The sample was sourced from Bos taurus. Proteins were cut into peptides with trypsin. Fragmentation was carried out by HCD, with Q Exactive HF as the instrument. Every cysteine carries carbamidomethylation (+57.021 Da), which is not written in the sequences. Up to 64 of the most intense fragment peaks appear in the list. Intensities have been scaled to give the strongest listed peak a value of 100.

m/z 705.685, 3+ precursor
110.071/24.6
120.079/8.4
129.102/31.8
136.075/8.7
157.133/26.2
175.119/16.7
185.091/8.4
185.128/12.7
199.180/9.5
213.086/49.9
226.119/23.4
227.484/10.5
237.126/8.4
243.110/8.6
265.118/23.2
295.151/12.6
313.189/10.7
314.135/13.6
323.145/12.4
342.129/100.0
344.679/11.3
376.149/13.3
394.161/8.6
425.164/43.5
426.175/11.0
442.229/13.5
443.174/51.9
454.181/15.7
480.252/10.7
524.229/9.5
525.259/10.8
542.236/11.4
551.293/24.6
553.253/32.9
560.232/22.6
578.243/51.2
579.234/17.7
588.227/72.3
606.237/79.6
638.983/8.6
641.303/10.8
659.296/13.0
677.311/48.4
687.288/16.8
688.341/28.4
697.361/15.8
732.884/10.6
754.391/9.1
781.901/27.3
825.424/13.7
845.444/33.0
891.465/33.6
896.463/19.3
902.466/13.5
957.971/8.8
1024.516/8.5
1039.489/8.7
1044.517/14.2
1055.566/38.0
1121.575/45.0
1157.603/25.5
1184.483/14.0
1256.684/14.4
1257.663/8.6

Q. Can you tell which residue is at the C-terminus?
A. R, arginine.

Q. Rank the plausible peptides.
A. GAGHMVPTDKPQAALTMFSR, probability 0.99

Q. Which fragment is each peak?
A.
110.071: imm. H
120.079: imm. F
175.119: y1
295.151: a4
323.145: b4
454.181: b5
525.259: a6
553.253: b6
641.303: y5
754.391: y6
781.901: y14++
825.424: y7
896.463: y8
1024.516: y9
1121.575: y10

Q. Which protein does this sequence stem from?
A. Lysosomal protective protein (CTSA, Q3MI05), residues 453 to 472; the same sequence is also encoded elsewhere (other genes: 2).

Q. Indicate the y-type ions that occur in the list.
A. y1, y5, y6, y7, y8, y9, y10 and y14.

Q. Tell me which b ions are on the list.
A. b4, b5 and b6.

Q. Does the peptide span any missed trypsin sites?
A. It has none.